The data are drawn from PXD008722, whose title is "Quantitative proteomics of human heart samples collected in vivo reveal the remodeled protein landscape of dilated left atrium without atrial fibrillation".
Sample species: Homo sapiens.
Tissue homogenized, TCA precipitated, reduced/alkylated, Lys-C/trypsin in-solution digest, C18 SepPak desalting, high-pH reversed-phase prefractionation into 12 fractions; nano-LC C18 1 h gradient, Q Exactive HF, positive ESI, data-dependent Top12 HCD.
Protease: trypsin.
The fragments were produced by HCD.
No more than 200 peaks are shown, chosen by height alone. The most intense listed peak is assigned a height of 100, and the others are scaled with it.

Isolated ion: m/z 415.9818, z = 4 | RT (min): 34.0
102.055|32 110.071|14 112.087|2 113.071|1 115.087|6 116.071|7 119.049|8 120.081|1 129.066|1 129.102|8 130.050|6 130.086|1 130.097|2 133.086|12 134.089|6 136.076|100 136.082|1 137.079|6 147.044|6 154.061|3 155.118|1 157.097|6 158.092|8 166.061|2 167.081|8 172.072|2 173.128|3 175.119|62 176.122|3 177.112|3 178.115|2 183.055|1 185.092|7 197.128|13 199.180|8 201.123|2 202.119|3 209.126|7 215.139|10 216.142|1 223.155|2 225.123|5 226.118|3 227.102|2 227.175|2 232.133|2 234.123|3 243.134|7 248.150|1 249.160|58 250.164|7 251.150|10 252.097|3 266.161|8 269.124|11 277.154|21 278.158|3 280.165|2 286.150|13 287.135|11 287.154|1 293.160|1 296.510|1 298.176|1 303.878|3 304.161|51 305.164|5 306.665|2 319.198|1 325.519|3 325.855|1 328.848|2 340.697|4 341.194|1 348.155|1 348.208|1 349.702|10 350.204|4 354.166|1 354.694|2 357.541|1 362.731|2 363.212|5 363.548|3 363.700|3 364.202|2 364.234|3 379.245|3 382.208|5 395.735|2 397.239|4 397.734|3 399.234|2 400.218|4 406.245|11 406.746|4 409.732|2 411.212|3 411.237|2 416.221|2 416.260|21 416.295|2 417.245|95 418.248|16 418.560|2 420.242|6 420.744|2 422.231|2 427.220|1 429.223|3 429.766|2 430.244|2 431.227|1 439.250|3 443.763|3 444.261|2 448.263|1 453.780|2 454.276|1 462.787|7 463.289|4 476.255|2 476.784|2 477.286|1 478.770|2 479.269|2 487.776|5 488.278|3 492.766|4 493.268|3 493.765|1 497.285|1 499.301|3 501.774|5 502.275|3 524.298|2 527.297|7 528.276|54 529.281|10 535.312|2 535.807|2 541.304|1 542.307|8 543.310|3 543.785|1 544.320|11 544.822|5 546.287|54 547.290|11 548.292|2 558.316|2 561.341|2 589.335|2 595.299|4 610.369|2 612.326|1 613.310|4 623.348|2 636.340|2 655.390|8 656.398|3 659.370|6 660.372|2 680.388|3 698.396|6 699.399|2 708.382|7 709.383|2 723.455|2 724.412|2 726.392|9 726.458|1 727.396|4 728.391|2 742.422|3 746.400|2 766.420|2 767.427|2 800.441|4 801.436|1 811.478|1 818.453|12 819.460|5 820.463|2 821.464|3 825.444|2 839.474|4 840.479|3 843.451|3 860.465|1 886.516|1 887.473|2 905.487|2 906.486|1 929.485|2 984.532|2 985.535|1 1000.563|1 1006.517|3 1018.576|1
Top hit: YIIHKYPSLELER, probability 99%
PTMs: none | Formula: C78H121N19O21 | Share of listed intensity explained: 59% | Bond coverage: 11 of 12 | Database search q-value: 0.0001 | Organism: Homo sapiens | Measured neutral mass: 1659.898 Da | Residues whose order the peaks leave open: Y1-I2
Assignments: 102.055 -> imm(E), 110.071 -> imm(H), 112.087 -> imm(R-NH3), 136.076 -> imm(Y), 137.079 -> imm(Y) 13C, 157.097 -> internal PS-CO, 158.092 -> y1-NH3+, 167.081 -> internal PS-H2O, 173.128 -> internal SL-CO, 175.119 -> y1+, 176.122 -> y1+ 13C, 185.092 -> internal PS, 199.180 -> internal II-CO, 201.123 -> internal SL, 209.126 -> y3++, 215.139 -> internal LE-CO, 216.142 -> internal LE-CO 13C, 223.155 -> internal IH-CO, 225.123 -> internal LE-H2O, 227.175 -> internal II, 243.134 -> internal LE, 249.160 -> a2+, 250.164 -> a2+ 13C, 251.150 -> internal IH, 266.161 -> internal HK, 277.154 -> b2+, 278.158 -> b2+ 13C, 280.165 -> internal PSL-H2O, 286.150 -> y2-H2O+, 287.135 -> y2-NH3+, 287.154 -> y2-H2O+ 13C, 298.176 -> internal PSL, 304.161 -> y2+, 305.164 -> y2+ 13C, 319.198 -> b5-H2O++, 348.155 -> internal YPS, 364.234 -> internal IIH, 379.245 -> internal IHK, 399.234 -> y3-H2O+, 400.218 -> y3-NH3+, 409.732 -> b6++, 422.231 -> y7++, 427.220 -> internal PSLE, 429.223 -> internal HKY, 492.766 -> b8-H2O++, 493.268 -> b8-H2O++ 13C, 499.301 -> a4+, 501.774 -> b8++, 502.275 -> b8++ 13C, 527.297 -> b4+, 528.276 -> y4-H2O+, 529.281 -> y4-H2O+ 13C, 542.307 -> internal IHKY, 543.310 -> internal IHKY 13C, 546.287 -> y4+, 547.290 -> y4+ 13C, 548.292 -> y4+ 13C2, 558.316 -> b9++, 636.340 -> y10++, 655.390 -> b5+, 656.398 -> b5+ 13C, 659.370 -> y5+, 660.372 -> y5+ 13C, 746.400 -> y6+, 800.441 -> b6-H2O+, 818.453 -> b6+, 819.460 -> b6+ 13C, 820.463 -> b6+ 13C2, 825.444 -> y7-H2O+, 843.451 -> y7+, 984.532 -> b8-H2O+, 985.535 -> b8-H2O+ 13C, 1006.517 -> y8+